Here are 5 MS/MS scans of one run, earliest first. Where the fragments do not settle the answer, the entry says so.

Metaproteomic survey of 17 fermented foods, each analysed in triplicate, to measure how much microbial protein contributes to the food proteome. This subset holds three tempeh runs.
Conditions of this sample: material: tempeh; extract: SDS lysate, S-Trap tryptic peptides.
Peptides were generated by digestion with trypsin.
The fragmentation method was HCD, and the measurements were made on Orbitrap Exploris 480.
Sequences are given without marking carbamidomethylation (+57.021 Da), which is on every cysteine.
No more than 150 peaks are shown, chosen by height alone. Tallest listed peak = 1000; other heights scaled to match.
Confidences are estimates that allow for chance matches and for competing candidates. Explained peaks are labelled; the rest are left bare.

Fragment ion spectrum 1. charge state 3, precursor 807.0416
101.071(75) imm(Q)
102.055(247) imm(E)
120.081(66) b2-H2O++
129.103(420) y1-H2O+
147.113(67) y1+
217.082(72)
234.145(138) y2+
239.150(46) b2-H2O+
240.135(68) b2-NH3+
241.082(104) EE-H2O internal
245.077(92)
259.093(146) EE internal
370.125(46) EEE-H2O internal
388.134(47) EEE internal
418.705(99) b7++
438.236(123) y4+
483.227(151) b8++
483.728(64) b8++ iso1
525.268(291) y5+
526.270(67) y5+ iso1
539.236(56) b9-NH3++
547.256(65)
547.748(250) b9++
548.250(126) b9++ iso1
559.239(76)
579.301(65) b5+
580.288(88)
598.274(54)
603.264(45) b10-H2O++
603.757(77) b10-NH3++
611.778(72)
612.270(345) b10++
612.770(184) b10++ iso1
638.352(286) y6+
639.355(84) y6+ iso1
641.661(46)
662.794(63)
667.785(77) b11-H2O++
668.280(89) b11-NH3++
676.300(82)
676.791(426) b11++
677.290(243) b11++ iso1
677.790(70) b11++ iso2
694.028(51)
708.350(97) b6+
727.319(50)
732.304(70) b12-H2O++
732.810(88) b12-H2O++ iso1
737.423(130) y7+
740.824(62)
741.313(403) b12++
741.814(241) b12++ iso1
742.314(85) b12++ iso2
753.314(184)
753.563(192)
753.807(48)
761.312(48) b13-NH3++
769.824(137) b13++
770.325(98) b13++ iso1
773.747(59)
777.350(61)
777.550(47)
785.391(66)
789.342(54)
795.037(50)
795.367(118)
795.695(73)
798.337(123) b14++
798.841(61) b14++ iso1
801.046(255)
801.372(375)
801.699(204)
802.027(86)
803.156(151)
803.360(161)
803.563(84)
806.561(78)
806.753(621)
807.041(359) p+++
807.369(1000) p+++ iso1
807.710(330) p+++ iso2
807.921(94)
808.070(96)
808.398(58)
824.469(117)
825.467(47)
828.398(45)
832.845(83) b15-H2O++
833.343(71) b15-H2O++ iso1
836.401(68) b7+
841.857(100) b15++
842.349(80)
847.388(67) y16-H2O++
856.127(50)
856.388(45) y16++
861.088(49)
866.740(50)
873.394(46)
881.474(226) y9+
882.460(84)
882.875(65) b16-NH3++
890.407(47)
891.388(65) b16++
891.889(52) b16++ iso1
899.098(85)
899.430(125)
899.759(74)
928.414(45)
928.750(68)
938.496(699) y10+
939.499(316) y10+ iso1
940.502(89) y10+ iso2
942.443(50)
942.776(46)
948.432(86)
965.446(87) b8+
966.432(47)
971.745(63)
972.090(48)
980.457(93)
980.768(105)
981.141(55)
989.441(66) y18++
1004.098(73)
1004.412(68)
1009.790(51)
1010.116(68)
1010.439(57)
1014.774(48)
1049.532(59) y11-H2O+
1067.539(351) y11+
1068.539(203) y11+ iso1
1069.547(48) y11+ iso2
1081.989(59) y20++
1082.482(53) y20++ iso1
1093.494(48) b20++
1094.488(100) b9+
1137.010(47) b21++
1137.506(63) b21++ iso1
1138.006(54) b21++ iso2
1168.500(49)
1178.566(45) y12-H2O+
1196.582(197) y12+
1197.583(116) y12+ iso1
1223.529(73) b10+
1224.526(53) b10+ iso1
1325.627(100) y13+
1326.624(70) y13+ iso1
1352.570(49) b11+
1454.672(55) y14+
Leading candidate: KQGQHQ[+0.9840]QEEEEEGGSVLSGFSK (confidence 70%); or KQGQ[+0.9840]HQQEEEEEGGSVLSGFSK (confidence 20%)
Positional isomers that this scan does not fully resolve.
Measured neutral mass: 2418.103 Da

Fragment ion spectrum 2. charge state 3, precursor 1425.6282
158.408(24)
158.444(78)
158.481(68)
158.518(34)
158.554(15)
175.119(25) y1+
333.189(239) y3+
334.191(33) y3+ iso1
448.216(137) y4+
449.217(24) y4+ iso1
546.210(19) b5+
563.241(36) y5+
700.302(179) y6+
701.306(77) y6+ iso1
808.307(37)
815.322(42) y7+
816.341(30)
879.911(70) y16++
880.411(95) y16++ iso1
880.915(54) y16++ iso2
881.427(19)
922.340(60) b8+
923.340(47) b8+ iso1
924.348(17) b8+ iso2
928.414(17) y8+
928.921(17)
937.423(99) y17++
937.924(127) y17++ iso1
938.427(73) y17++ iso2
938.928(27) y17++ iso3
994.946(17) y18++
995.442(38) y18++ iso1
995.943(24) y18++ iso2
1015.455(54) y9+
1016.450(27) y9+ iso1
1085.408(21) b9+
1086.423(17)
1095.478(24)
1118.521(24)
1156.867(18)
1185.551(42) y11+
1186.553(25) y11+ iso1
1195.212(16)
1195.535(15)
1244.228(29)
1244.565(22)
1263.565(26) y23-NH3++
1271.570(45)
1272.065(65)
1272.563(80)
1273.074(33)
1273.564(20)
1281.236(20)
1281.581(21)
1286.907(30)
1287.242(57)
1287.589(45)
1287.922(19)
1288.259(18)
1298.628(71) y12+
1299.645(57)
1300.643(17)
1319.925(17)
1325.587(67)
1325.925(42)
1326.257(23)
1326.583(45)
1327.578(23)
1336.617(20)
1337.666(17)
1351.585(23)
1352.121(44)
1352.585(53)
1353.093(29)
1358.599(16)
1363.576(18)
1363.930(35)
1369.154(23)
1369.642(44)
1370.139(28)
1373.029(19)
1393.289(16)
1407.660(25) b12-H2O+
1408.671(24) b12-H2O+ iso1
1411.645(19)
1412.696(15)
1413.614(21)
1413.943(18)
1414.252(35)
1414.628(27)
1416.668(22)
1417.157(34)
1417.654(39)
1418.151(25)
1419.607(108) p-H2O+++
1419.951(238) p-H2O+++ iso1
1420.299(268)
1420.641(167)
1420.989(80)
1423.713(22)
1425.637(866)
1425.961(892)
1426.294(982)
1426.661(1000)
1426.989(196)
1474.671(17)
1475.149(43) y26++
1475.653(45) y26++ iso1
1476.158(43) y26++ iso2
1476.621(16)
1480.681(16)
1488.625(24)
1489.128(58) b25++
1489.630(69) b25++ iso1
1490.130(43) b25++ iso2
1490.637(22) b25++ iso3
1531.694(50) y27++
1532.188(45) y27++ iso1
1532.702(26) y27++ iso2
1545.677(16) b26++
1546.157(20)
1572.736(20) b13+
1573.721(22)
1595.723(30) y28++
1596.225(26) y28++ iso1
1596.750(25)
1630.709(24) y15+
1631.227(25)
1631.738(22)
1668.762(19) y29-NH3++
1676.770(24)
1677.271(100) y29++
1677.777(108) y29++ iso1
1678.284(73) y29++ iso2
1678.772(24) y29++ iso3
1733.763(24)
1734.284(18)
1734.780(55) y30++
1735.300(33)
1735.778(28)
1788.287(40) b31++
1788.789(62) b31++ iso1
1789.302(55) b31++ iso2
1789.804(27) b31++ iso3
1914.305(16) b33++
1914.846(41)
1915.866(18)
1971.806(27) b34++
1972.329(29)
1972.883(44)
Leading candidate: VSDDEFNN[+0.9840]YKLVFCPQQ[+0.9840]AEDDKCGDIGISIDHDDGTR (confidence 35%); or VSDDEFNN[+0.9840]YKLVFCPQ[+0.9840]QAEDDKCGDIGISIDHDDGTR (confidence 25%); or VSDDEFNN[+0.9840]YKLVFCPQQAEDDKCGDIGISIDHDDGTR as its M+1 isotope (confidence 20%); or VSDDEFN[+0.9840]NYKLVFCPQQ[+0.9840]AEDDKCGDIGISIDHDDGTR (confidence 10%)
Measured neutral mass: 4273.863 Da

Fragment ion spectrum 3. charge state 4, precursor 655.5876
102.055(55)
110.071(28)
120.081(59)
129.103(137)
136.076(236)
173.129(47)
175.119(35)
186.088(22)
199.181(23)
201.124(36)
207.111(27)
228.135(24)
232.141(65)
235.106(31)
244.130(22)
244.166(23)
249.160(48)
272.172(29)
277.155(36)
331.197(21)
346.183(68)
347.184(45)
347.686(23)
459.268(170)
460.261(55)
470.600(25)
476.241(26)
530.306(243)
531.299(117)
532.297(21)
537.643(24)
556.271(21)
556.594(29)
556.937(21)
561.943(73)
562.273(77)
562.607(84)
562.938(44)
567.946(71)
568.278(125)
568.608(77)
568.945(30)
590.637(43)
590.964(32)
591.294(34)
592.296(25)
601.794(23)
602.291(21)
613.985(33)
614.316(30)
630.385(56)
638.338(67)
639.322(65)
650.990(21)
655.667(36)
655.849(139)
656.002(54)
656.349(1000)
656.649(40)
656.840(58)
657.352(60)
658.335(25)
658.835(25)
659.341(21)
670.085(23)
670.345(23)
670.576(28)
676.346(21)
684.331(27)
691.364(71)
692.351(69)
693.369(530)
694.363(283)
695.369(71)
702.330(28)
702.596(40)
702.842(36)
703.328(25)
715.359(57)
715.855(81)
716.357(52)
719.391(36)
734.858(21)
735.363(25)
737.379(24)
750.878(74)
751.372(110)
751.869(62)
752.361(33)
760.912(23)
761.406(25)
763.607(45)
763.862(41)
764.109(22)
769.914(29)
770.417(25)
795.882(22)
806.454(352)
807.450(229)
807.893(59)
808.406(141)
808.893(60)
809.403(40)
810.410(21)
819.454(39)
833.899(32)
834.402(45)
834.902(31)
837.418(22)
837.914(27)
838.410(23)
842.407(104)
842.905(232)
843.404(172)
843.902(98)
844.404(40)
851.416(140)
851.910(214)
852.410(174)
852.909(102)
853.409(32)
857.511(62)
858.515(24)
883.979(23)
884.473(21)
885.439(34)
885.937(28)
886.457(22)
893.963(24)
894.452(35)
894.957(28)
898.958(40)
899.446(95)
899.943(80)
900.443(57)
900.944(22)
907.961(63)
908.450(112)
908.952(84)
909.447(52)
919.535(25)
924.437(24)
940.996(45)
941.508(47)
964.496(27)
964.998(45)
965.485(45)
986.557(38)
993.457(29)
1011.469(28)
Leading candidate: none found
Measured neutral mass: 2618.321 Da

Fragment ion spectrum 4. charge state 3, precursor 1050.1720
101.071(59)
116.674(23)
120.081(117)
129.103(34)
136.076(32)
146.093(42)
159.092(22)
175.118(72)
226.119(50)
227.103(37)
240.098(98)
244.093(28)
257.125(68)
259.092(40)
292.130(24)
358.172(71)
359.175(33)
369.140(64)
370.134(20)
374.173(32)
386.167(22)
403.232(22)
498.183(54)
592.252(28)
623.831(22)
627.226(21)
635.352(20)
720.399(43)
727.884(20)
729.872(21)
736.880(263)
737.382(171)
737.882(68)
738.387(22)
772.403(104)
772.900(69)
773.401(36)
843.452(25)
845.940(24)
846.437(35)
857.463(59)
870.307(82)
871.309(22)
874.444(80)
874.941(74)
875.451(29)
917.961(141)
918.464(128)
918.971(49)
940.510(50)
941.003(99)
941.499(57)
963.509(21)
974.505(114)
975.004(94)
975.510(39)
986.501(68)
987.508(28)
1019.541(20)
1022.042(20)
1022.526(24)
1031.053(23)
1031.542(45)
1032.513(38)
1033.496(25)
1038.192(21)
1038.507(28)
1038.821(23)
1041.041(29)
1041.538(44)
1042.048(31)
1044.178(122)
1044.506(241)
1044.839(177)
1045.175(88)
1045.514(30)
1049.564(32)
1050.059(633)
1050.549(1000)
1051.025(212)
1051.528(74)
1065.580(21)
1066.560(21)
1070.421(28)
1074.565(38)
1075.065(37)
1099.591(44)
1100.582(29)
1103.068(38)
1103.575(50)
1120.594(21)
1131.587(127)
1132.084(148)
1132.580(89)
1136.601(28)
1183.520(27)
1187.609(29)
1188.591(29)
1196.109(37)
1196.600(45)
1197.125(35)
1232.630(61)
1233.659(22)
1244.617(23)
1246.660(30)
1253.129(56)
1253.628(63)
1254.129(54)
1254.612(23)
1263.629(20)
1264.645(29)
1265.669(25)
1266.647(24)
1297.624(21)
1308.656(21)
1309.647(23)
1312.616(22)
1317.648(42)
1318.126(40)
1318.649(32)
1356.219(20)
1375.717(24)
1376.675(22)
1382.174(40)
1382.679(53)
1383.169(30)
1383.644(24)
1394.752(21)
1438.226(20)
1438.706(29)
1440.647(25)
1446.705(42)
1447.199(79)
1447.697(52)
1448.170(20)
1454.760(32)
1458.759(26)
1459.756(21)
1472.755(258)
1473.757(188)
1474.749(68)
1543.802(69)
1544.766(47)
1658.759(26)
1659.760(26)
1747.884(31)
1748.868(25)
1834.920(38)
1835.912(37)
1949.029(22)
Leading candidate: unassigned
Measured neutral mass: 3147.494 Da

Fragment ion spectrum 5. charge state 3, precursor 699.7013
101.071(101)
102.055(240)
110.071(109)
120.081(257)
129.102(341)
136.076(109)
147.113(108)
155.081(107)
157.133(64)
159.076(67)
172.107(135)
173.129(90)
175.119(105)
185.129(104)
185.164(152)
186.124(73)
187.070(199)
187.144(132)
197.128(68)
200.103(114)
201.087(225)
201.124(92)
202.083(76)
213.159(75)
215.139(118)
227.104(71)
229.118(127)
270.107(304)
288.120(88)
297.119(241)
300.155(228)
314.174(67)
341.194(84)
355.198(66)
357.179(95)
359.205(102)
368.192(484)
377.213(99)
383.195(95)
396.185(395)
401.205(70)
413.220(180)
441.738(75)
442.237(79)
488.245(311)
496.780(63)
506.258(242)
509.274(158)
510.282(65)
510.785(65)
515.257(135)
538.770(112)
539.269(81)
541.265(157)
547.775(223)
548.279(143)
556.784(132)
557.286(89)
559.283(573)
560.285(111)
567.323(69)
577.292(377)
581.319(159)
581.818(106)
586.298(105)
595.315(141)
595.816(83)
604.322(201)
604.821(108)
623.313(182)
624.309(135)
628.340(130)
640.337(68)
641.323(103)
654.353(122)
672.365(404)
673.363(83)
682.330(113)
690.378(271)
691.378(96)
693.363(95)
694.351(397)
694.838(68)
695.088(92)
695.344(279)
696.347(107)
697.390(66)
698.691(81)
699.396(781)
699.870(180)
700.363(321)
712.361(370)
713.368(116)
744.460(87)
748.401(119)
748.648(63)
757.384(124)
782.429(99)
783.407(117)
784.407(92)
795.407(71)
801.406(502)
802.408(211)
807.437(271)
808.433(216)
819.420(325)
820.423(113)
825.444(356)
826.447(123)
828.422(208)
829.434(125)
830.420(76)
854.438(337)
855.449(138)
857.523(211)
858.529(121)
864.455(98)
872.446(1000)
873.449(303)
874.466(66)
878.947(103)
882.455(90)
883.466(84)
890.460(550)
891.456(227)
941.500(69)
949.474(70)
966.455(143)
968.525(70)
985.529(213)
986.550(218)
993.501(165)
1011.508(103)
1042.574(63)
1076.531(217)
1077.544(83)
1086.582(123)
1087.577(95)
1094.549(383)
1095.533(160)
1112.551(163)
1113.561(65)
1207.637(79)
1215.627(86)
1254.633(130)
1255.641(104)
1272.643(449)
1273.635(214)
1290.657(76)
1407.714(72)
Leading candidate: unidentified
Measured neutral mass: 2096.082 Da